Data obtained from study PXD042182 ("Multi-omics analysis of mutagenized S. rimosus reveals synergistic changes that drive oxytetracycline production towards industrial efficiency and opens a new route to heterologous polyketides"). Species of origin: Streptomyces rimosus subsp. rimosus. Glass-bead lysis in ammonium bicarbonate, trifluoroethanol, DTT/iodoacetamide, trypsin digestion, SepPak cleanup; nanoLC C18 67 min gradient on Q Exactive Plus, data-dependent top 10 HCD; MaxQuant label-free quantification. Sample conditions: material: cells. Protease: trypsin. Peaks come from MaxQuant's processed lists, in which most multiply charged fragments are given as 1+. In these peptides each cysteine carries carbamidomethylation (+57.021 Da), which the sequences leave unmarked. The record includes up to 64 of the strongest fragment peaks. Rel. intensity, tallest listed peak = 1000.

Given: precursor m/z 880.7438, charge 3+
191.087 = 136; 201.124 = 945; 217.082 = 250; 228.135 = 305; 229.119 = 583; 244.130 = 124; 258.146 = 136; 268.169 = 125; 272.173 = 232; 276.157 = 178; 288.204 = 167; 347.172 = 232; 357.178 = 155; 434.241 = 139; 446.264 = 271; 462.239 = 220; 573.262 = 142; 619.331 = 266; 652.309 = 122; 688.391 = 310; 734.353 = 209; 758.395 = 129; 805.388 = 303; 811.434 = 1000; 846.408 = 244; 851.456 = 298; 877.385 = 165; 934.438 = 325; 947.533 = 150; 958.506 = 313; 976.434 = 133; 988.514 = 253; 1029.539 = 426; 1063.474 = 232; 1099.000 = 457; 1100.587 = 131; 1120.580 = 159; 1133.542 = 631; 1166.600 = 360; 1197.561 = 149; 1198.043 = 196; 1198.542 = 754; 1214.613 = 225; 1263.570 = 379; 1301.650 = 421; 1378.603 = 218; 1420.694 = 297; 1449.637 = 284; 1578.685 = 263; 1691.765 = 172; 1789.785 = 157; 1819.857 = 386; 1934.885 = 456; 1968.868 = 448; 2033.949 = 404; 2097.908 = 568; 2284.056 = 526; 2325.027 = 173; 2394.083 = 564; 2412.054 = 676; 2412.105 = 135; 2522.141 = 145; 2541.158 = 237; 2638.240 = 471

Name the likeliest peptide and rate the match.
VEQSYVDKLEADCDHYLEGLEK [high, 99%]

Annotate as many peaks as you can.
{"a2": 201.124, "b2": 229.119, "internal DK": 244.130, "y2-18": 258.146, "y2": 276.157, "b3": 357.178, "y4": 446.264, "y6": 688.391, "y7": 851.456, "y8": 988.514, "y20-18(2+)": 1197.561, "y20-17(2+)": 1198.043, "y10": 1263.570, "y11": 1378.603, "y12": 1449.637, "y13": 1578.685, "y14": 1691.765, "b15": 1789.785, "y15": 1819.857, "y16": 1934.885, "y17": 2033.949, "y19": 2284.056, "y20-18": 2394.083, "y20": 2412.105, "y21": 2541.158}